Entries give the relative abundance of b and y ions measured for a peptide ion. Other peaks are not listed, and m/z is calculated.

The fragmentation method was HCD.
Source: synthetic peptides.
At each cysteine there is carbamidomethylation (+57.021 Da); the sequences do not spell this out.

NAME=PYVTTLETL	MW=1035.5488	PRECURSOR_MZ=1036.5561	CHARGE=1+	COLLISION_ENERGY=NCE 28
add_peak(132.102, 115) [y1]
add_peak(233.150, 330) [y2]
add_peak(261.123, 7456) [b2]
add_peak(360.192, 10000) [b3]
add_peak(461.239, 6250) [b4]
add_peak(475.276, 437) [y4]
add_peak(562.287, 4961) [b5]
add_peak(675.371, 4788) [b6]
add_peak(677.372, 1285) [y6]
add_peak(804.414, 7354) [b7]
add_peak(905.461, 3665) [b8]
$$$$

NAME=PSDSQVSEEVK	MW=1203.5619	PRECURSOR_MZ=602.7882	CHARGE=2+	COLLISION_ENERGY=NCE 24
add_peak(147.113, 4392) [y1]
add_peak(185.092, 5908) [b2]
add_peak(246.181, 6328) [y2]
add_peak(300.119, 4573) [b3]
add_peak(375.224, 1449) [y3]
add_peak(387.151, 2185) [b4]
add_peak(504.266, 1133) [y4]
add_peak(515.210, 3826) [b5]
add_peak(554.262, 731) [y10++]
add_peak(591.298, 8657) [y5]
add_peak(614.278, 4714) [b6]
add_peak(690.367, 5957) [y6]
add_peak(701.310, 911) [b7]
add_peak(818.425, 2446) [y7]
add_peak(830.353, 1168) [b8]
add_peak(905.457, 4285) [y8]
add_peak(959.395, 4465) [b9]
add_peak(1020.484, 9067) [y9]
add_peak(1058.464, 2297) [b10]
add_peak(1107.516, 10000) [y10]
$$$$

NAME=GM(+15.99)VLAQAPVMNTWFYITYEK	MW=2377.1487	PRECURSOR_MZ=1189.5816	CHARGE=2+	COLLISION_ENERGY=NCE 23
add_peak(304.133, 1891) [b3]
add_peak(417.217, 1351) [b4]
add_peak(439.219, 463) [y3]
add_peak(488.254, 2725) [b5]
add_peak(540.266, 2101) [y4]
add_peak(616.312, 2474) [b6]
add_peak(653.350, 520) [y5]
add_peak(687.349, 10000) [b7]
add_peak(816.414, 406) [y6]
add_peak(963.482, 635) [y7]
add_peak(981.477, 469) [y16++]
add_peak(1038.019, 569) [y17++]
add_peak(1149.562, 726) [y8]
add_peak(1161.071, 733) [y19++]
add_peak(1691.814, 4419) [y13]
add_peak(1762.851, 1238) [y14]
$$$$

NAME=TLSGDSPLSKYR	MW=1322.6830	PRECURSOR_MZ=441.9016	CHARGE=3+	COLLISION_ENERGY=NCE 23
add_peak(175.119, 107) [y1]
add_peak(215.139, 1292) [b2]
add_peak(277.158, 25) [y4++]
add_peak(302.171, 98) [b3]
add_peak(338.182, 60) [y2]
add_peak(359.193, 144) [b4]
add_peak(382.227, 187) [y6++]
add_peak(425.743, 632) [y7++]
add_peak(466.277, 34) [y3]
add_peak(483.256, 164) [y8++]
add_peak(511.767, 768) [y9++]
add_peak(553.309, 147) [y4]
add_peak(555.283, 10000) [y10++]
add_peak(575.293, 51) [b11++]
add_peak(611.825, 306) [y11++]
add_peak(666.393, 65) [y5]
add_peak(763.446, 209) [y6]
add_peak(850.478, 37) [y7]
$$$$

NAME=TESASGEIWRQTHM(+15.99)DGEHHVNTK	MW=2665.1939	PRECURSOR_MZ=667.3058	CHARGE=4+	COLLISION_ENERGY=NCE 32
add_peak(147.113, 705) [y1]
add_peak(231.098, 6274) [b2]
add_peak(318.130, 887) [b3]
add_peak(362.203, 1556) [y3]
add_peak(368.198, 551) [y6++]
add_peak(598.331, 626) [y5]
add_peak(631.292, 674) [y15+++]
add_peak(668.987, 760) [y16+++]
add_peak(731.008, 1315) [y18+++]
add_peak(760.019, 2688) [y19+++]
add_peak(783.698, 2234) [y20+++]
add_peak(812.708, 10000) [y21+++]
add_peak(921.454, 756) [y8]
add_peak(946.434, 853) [y15++]
add_peak(1139.525, 683) [y19++]
$$$$

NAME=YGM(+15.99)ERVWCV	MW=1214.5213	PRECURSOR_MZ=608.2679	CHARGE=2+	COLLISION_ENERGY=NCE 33
add_peak(118.086, 1658) [y1]
add_peak(221.092, 1658) [b2]
add_peak(278.117, 10000) [y2]
add_peak(469.713, 1521) [b7++]
add_peak(653.271, 4893) [b5]
add_peak(719.366, 2056) [y5]
add_peak(752.340, 4463) [b6]
add_peak(848.408, 3467) [y6]
add_peak(938.419, 7817) [b7]
add_peak(995.444, 1926) [y7]
add_peak(1052.465, 5928) [y8]
$$$$

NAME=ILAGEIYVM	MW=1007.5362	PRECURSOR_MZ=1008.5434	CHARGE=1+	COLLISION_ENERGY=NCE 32
add_peak(227.175, 4243) [b2]
add_peak(249.127, 916) [y2]
add_peak(298.213, 1914) [b3]
add_peak(355.234, 1099) [b4]
add_peak(484.277, 10000) [b5]
add_peak(597.361, 2177) [b6]
add_peak(760.424, 557) [b7]
add_peak(859.492, 331) [b8]
$$$$

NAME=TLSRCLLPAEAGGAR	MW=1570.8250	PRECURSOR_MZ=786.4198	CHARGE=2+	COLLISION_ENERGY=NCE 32
add_peak(175.119, 3408) [y1]
add_peak(215.139, 1229) [b2]
add_peak(302.171, 157) [b3]
add_peak(360.199, 296) [y4]
add_peak(431.236, 6060) [y5]
add_peak(458.272, 2008) [b4]
add_peak(571.305, 273) [b10++]
add_peak(618.303, 666) [b5]
add_peak(631.316, 280) [y7]
add_peak(635.335, 187) [b12++]
add_peak(635.838, 809) [y12++]
add_peak(679.354, 1038) [y13++]
add_peak(728.369, 10000) [y8]
add_peak(731.387, 680) [b6]
add_peak(735.896, 258) [y14++]
add_peak(841.453, 2876) [y9]
add_peak(844.471, 4714) [b7]
add_peak(954.537, 1913) [y10]
add_peak(1012.561, 900) [b9]
add_peak(1114.567, 3398) [y11]
add_peak(1141.603, 3577) [b10]
add_peak(1212.641, 536) [b11]
add_peak(1269.662, 714) [b12]
add_peak(1270.668, 265) [y12]
add_peak(1326.683, 558) [b13]
add_peak(1397.721, 818) [b14]
$$$$

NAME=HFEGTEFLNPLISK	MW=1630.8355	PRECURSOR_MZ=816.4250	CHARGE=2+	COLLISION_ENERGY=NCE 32
add_peak(147.113, 1482) [y1]
add_peak(234.145, 5684) [y2]
add_peak(285.135, 9883) [b2]
add_peak(347.229, 3096) [y3]
add_peak(414.177, 1241) [b3]
add_peak(424.682, 1024) [b7++]
add_peak(460.313, 532) [y4]
add_peak(471.199, 303) [b4]
add_peak(481.224, 2404) [b8++]
add_peak(538.246, 1447) [b9++]
add_peak(557.366, 6758) [y5]
add_peak(572.246, 606) [b5]
add_peak(586.772, 1893) [b10++]
add_peak(643.314, 186) [b11++]
add_peak(671.409, 1847) [y6]
add_peak(701.289, 2830) [b6]
add_peak(784.493, 718) [y7]
add_peak(848.357, 4775) [b7]
add_peak(931.561, 876) [y8]
add_peak(961.441, 3486) [b8]
add_peak(1060.604, 600) [y9]
add_peak(1075.484, 10000) [b9]
add_peak(1161.651, 254) [y10]
add_peak(1172.537, 469) [b10]
add_peak(1218.673, 1827) [y11]
add_peak(1285.621, 1998) [b11]
add_peak(1347.715, 3062) [y12]
add_peak(1398.705, 726) [b12]
add_peak(1485.737, 189) [b13]
add_peak(1494.784, 1394) [y13]
$$$$

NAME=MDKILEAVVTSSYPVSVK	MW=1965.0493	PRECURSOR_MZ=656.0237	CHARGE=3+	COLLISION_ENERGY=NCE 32
add_peak(147.113, 1654) [y1]
add_peak(246.181, 406) [y2]
add_peak(247.075, 254) [b2]
add_peak(265.171, 274) [y5++]
add_peak(333.213, 2659) [y3]
add_peak(375.170, 905) [b3]
add_peak(401.212, 940) [b7++]
add_peak(450.747, 1383) [b8++]
add_peak(488.254, 1429) [b4]
add_peak(500.281, 281) [b9++]
add_peak(529.334, 10000) [y5]
add_peak(550.805, 995) [b10++]
add_peak(601.338, 852) [b5]
add_peak(692.398, 4441) [y6]
add_peak(730.380, 1210) [b6]
add_peak(779.430, 5430) [y7]
add_peak(801.417, 6714) [b7]
add_peak(866.462, 7407) [y8]
add_peak(900.486, 8057) [b8]
add_peak(967.509, 9214) [y9]
add_peak(999.554, 1171) [b9]
add_peak(1066.578, 2659) [y10]
$$$$

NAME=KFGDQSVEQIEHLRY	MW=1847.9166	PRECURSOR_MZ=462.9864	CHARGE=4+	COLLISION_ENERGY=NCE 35
add_peak(182.081, 10000) [y1]
add_peak(224.613, 214) [b4++]
add_peak(276.171, 1518) [b2]
add_peak(288.642, 460) [b5++]
add_peak(294.666, 2412) [y4++]
add_peak(332.158, 507) [b6++]
add_peak(333.192, 705) [b3]
add_peak(338.182, 3608) [y2]
add_peak(359.188, 1658) [y5++]
add_peak(396.212, 1857) [y9+++]
add_peak(415.730, 2529) [y6++]
add_peak(448.219, 4853) [b4]
add_peak(451.266, 4441) [y3]
add_peak(479.759, 2154) [y7++]
add_peak(544.280, 7814) [y8++]
add_peak(576.278, 2345) [b5]
add_peak(588.325, 7830) [y4]
add_peak(593.814, 2870) [y9++]
add_peak(637.330, 1813) [y10++]
add_peak(663.310, 2875) [b6]
add_peak(717.368, 7082) [y5]
add_peak(762.378, 180) [b7]
add_peak(830.452, 4236) [y6]
add_peak(958.510, 1102) [y7]
add_peak(1087.553, 618) [y8]
$$$$

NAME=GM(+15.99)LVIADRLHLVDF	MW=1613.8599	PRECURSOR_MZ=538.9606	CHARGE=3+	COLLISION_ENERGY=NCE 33
add_peak(166.086, 4719) [y1]
add_peak(205.064, 10000) [b2]
add_peak(281.113, 6343) [y2]
add_peak(318.148, 3301) [b3]
add_peak(380.182, 751) [y3]
add_peak(417.217, 665) [b4]
add_peak(450.259, 176) [y7++]
add_peak(493.266, 478) [y4]
add_peak(530.301, 2214) [b5]
add_peak(543.291, 1085) [y9++]
add_peak(561.808, 1941) [b10++]
add_peak(599.833, 4065) [y10++]
add_peak(618.350, 778) [b11++]
add_peak(630.325, 481) [y5]
add_peak(649.367, 3528) [y11++]
add_peak(667.884, 151) [b12++]
add_peak(705.909, 4380) [y12++]
add_peak(725.398, 385) [b13++]
add_peak(899.510, 344) [y7]
add_peak(985.550, 343) [b9]
add_peak(1014.537, 509) [y8]
add_peak(1085.574, 2024) [y9]
add_peak(1122.609, 167) [b10]
add_peak(1198.658, 1592) [y10]
$$$$

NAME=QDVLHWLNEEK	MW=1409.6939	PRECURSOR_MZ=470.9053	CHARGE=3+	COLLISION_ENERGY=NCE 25
add_peak(147.113, 2191) [y1]
add_peak(244.093, 1180) [b2]
add_peak(260.124, 175) [y4++]
add_peak(276.155, 3086) [y2]
add_peak(297.156, 318) [b5++]
add_peak(316.666, 117) [y5++]
add_peak(343.161, 364) [b3]
add_peak(405.198, 834) [y3]
add_peak(409.706, 981) [y6++]
add_peak(446.737, 89) [b7++]
add_peak(478.235, 9116) [y7++]
add_peak(503.759, 102) [b8++]
add_peak(519.241, 6333) [y4]
add_peak(534.777, 10000) [y8++]
add_peak(568.280, 159) [b9++]
add_peak(584.311, 4731) [y9++]
add_peak(593.304, 586) [b5]
add_peak(632.325, 3716) [y5]
add_peak(632.801, 326) [b10++]
add_peak(641.825, 5039) [y10++]
add_peak(779.383, 107) [b6]
add_peak(818.404, 5596) [y6]
add_peak(892.468, 203) [b7]
add_peak(955.463, 852) [y7]
add_peak(1068.547, 93) [y8]
$$$$

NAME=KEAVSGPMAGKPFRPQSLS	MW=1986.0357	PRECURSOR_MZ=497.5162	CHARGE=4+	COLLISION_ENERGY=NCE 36
add_peak(106.050, 10000) [y1]
add_peak(219.134, 856) [y2]
add_peak(258.145, 1358) [b2]
add_peak(329.182, 1325) [b3]
add_peak(428.250, 2634) [b4]
add_peak(466.253, 816) [y8++]
add_peak(472.587, 1556) [y13+++]
add_peak(486.262, 880) [b14+++]
add_peak(491.594, 729) [y14+++]
add_peak(515.282, 865) [b5]
add_peak(528.779, 338) [b11++]
add_peak(530.301, 368) [y9++]
add_peak(531.277, 276) [y5]
add_peak(558.812, 791) [y10++]
add_peak(561.300, 2190) [b16+++]
add_peak(572.304, 7613) [b6]
add_peak(577.305, 889) [b12++]
add_peak(577.307, 889) [y17+++]
add_peak(590.310, 2847) [b17+++]
add_peak(594.330, 2893) [y11++]
add_peak(620.321, 396) [y18+++]
add_peak(628.005, 483) [b18+++]
add_peak(659.850, 2328) [y12++]
add_peak(708.377, 976) [y13++]
add_peak(736.888, 404) [y14++]
add_peak(800.397, 711) [b8]
add_peak(841.446, 409) [b16++]
add_peak(871.434, 579) [b9]
add_peak(884.962, 503) [b17++]
add_peak(928.456, 437) [b10]
add_peak(931.500, 3928) [y8]
$$$$